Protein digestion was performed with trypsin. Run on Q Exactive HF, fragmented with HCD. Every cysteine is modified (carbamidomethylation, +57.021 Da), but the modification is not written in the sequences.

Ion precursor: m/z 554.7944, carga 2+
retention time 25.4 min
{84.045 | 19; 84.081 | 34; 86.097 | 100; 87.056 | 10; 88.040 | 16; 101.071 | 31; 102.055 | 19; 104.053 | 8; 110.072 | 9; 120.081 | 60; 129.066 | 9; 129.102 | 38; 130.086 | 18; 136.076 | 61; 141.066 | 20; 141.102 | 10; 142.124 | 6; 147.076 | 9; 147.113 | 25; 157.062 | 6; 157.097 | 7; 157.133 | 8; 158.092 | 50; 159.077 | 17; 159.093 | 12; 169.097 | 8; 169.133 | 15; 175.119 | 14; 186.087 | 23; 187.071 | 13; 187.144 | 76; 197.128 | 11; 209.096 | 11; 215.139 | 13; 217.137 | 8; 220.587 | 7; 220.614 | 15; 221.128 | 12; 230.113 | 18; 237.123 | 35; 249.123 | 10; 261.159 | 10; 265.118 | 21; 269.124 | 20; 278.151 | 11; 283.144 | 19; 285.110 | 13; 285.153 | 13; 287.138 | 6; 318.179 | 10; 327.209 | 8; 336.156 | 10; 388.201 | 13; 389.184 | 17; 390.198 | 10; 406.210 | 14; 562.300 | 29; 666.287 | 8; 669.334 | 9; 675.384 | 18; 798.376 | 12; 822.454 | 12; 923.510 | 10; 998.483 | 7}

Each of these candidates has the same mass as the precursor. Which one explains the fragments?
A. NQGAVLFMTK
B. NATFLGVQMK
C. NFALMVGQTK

Answer: B, NATFLGVQMK.

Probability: 99%
Fragment matches: 86.10 immonium L/I; 120.08 immonium F; 158.09 a2+; 129.10 y1-H2O+; 84.08 immonium K-NH3; 101.07 immonium Q; 562.30 y5+; 147.11 y1+; 186.09 b2+; 269.12 b3-H2O+; 84.05 immonium Q-NH3; 130.09 y1-NH3+; 675.38 y6+; 389.18 y3-NH3+; 406.21 y3+; 388.20 y3-H2O+; 285.15 internal GVQ; 822.45 y7+; 278.15 y2+; 318.18 internal FLG; 87.06 a1+; 923.51 y8+; 104.05 immonium M; 287.14 b3+